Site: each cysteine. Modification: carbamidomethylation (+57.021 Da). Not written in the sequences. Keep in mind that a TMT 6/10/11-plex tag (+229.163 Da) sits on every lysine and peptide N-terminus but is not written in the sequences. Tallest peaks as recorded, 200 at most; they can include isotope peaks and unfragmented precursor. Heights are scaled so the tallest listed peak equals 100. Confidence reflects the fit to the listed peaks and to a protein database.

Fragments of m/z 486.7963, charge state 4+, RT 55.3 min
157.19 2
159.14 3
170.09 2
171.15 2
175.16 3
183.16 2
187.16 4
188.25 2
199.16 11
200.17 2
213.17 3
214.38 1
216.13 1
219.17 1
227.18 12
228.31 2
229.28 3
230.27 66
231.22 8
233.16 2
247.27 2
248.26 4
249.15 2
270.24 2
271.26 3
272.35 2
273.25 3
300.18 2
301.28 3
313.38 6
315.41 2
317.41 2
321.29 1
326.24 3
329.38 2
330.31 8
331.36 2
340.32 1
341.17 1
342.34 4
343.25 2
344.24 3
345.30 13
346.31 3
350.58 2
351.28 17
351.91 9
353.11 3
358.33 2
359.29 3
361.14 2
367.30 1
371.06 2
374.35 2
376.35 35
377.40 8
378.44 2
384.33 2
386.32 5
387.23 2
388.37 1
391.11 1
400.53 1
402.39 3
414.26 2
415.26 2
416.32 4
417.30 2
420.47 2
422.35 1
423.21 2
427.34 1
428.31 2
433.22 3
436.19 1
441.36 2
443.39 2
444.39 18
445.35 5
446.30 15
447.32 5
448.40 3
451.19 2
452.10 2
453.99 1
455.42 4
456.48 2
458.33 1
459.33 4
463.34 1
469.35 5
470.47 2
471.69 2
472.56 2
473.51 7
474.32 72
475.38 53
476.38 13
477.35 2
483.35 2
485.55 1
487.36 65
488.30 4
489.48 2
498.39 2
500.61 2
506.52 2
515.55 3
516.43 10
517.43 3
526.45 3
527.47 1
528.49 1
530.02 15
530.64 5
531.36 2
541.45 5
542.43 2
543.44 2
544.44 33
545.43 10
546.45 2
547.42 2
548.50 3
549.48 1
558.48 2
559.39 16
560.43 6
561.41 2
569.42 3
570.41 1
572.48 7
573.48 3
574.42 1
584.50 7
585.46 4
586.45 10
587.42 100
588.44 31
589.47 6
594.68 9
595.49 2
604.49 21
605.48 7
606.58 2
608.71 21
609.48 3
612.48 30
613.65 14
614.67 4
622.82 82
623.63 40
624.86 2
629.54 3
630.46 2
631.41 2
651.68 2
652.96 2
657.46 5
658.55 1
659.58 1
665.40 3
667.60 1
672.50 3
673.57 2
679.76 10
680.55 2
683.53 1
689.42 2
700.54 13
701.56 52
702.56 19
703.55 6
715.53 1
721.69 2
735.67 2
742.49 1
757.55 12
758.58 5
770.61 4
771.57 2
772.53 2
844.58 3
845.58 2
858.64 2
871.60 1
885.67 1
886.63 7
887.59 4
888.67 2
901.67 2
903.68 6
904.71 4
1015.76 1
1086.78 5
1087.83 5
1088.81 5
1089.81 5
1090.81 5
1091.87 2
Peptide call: DELLGEKPEVK (prob. 99%)
Molecular formula: C79[13C]12H153N16[15N]3O26; Calculated mass: 1943.1548 Da; Precursor mass error: +0.7 ppm; Organism: Homo sapiens; Precursor neutral mass: 1943.156 Da
Fragment annotation:
345.30,b1
376.35,y1
377.40,y1 isotope
446.30,a2
474.32,b2
530.02,y5 2+
559.39,a3
569.42,b3-H2O
586.45,y3-H2O
587.42,b3
588.44,b3 isotope
594.68,y6 2+
604.49,y3
605.48,y3 isotope
622.82,b7 2+ or y7 2+
679.76,y8 2+
700.54,b4
701.56,y4
702.56,y4 isotope
757.55,b5
758.58,b5 isotope
886.63,b6
887.59,b6 isotope

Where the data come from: The sample was taken from Homo sapiens. Proteins were digested with trypsin. For these measurements the instrument was Orbitrap Fusion and fragmentation was done by HCD. Low-resolution MS/MS; allow 0.5 m/z on fragment masses.